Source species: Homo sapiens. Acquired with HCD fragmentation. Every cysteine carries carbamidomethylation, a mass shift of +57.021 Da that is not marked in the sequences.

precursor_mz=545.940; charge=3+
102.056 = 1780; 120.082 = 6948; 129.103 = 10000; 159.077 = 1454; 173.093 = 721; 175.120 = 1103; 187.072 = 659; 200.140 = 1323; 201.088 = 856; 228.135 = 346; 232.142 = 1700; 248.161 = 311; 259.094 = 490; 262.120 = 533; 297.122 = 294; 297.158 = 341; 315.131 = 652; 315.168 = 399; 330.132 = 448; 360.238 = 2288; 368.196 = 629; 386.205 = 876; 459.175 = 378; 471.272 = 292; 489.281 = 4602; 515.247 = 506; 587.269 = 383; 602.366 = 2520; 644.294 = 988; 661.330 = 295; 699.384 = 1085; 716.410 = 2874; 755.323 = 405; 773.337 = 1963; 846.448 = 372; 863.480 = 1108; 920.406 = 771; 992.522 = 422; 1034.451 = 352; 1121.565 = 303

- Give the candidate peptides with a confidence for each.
  DAKAEEEFNIEKGR
How sure: very high

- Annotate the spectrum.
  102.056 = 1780 imm(E); 120.082 = 6948 imm(F); 129.103 = 10000 ?; 159.077 = 1454 a2+; 173.093 = 721 int(AE-CO); 175.120 = 1103 y1+; 187.072 = 659 b2+; 200.140 = 1323 int(AK); 201.088 = 856 int(AE); 228.135 = 346 int(NI); 232.142 = 1700 y2+; 248.161 = 311 ?; 259.094 = 490 int(EE); 262.120 = 533 int(FN); 297.122 = 294 ?; 297.158 = 341 b3-H2O+; 315.131 = 652 ?; 315.168 = 399 b3+; 330.132 = 448 int(AEE); 360.238 = 2288 y3+; 368.196 = 629 b4-H2O+; 386.205 = 876 b4+; 459.175 = 378 int(AEEE); 471.272 = 292 y4-H2O+; 489.281 = 4602 y4+; 515.247 = 506 b5+; 587.269 = 383 ?; 602.366 = 2520 y5+; 644.294 = 988 b6+; 661.330 = 295 y11++; 699.384 = 1085 y6-NH3+; 716.410 = 2874 y6+; 755.323 = 405 b7-H2O+; 773.337 = 1963 b7+; 846.448 = 372 y7-NH3+; 863.480 = 1108 y7+; 920.406 = 771 b8+; 992.522 = 422 y8+; 1034.451 = 352 b9+; 1121.565 = 303 y9+

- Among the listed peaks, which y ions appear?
  y1, y2, y3, y4, y5, y6, y7, y8, y9 and y11.